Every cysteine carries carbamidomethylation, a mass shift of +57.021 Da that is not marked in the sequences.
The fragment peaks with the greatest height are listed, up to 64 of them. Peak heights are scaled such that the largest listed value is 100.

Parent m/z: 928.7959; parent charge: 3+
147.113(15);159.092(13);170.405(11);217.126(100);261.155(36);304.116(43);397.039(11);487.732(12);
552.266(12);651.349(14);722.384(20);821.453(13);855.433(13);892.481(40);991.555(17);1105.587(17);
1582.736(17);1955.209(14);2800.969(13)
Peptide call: KYFNAEVNHVDFSQNVAVANYINK
Confidence: high
Modified residues: none
Calculated mass: 2783.3667 Da
Mass error: -0.3 ppm
Intensity explained: 43%
Bond coverage: 9 of 23
Source protein: Serpin family I member 1 (SERPINI1, E1BCA5)
Residues: 130-153
Taxon: Bos taurus
Neutral mass: 2783.366 Da
Annotated peaks: 147.113 y1 | 261.155 y2 | 552.266 b9²⁺ | 651.349 y5 | 722.384 y6 | 821.453 y7 | 892.481 y8 | 991.555 y9 | 1105.587 y10

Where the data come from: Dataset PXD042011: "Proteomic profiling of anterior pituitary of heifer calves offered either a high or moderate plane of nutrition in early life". The sample was taken from Bos taurus. Protease for the digest: trypsin. Run on Q Exactive HF, fragmented with HCD.